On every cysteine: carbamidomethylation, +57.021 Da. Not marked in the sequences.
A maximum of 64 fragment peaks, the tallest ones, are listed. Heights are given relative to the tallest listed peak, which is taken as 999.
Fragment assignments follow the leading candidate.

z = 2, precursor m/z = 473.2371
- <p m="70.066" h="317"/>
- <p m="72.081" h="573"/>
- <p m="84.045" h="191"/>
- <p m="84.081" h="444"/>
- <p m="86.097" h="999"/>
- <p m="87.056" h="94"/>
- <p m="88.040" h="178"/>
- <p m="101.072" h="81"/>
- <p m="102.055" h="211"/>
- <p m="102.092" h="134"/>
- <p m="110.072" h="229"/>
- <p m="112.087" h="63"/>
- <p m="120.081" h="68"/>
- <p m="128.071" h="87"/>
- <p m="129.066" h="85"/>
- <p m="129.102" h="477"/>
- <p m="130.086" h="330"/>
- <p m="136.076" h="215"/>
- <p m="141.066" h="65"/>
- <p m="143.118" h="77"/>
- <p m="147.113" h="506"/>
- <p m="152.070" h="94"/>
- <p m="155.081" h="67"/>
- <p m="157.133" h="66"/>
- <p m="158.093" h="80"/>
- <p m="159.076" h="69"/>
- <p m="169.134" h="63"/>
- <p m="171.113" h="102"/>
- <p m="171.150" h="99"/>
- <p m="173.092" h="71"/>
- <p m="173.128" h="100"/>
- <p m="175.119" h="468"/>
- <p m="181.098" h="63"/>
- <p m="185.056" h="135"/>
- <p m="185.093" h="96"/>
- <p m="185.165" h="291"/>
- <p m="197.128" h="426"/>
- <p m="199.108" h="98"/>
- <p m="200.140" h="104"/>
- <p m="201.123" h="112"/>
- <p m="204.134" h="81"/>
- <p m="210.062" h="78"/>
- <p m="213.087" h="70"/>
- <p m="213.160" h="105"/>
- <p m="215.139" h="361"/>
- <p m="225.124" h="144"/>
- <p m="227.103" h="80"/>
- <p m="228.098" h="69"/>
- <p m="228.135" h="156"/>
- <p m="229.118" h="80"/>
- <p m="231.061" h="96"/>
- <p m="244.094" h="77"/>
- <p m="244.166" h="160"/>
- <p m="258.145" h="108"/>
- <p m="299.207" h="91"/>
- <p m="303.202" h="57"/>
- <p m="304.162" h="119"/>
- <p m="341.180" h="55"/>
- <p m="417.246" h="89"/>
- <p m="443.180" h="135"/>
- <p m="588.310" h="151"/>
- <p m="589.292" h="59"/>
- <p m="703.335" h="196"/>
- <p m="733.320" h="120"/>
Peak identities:
84.045  immonium E-H2O
86.097  immonium L/I
87.056  immonium N
88.040  immonium D
102.055  a1+
112.087  immonium R-NH3
158.093  y1-NH3+
175.119  y1+
215.139  a2+
225.124  b2-H2O+
304.162  y2+
417.246  y3+
588.310  y5+
703.335  y6+
Top hit: ELDGNLER (0.85) / another sequence or form (0.15)
Modified residues: none | Elemental formula: C38H64N12O16 | Monoisotopic mass: 944.4563 Da | Backbone bonds with an ion: 5 of 7 | Precursor neutral mass: 944.460 Da | Residues whose order the peaks leave open: E1-L2, G4-N5

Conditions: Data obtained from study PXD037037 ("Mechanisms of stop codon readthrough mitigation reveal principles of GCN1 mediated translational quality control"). The study's record names Caenorhabditis elegans and Homo sapiens. The proteins had been digested by trypsin. Run on Q Exactive HF, fragmented with HCD.